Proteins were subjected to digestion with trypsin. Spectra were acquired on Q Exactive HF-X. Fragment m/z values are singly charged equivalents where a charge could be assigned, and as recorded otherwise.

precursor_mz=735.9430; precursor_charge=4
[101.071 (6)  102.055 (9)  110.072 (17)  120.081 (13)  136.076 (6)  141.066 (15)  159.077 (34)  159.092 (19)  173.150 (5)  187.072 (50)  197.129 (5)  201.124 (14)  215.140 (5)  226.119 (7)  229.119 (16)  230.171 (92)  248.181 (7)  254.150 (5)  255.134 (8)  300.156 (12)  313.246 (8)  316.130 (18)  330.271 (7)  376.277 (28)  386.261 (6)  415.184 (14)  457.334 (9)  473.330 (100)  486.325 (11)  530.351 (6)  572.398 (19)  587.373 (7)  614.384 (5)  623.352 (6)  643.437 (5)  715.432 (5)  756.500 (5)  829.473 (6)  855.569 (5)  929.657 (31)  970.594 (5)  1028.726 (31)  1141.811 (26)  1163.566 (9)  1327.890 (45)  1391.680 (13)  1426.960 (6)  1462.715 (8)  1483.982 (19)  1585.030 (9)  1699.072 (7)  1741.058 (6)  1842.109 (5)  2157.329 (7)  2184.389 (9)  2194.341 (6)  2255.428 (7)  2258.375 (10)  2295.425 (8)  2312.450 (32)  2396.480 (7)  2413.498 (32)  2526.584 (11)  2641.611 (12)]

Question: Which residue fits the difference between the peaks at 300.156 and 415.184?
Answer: Delta = 115.028; match: aspartate (D) (residue mass 115.027).

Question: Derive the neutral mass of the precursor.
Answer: Multiplying (m/z − 1.00728) by 4 gives a neutral mass of 2939.743 Da.

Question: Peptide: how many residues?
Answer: Peptide length = 21 residues.

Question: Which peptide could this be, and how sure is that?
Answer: GELDLTGAK(tmt)QNTGVWLVK(tmt)VPK(tmt)
Conf.: secure

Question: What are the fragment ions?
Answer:
- imm Q, 101.07
- imm E, 102.06
- a2, 159.08
- imm W, 159.09
- b2, 187.07
- int VP, 197.13
- int LD-CO, 201.12
- int LT, 215.14
- int LD, 229.12
- tag ion, 230.17
- b3, 300.16
- y1, 376.28
- b4, 415.18
- int VK(tmt), 457.33
- y2, 473.33
- int K(tmt)Q, 486.33
- y3, 572.40
- int TGAK(tmt), 587.37
- int GAK(tmt)Q, 614.38
- int WLVK(tmt), 756.50
- y4, 929.66
- y5, 1028.73
- y6, 1141.81
- y7, 1327.89
- y8, 1426.96
- y9, 1483.98
- y10, 1585.03
- y11, 1699.07
- y13, 2184.39
- y14, 2255.43
- y15-NH3, 2295.43
- y15, 2312.45
- y16-NH3, 2396.48
- y16, 2413.50
- y17, 2526.58
- y18, 2641.61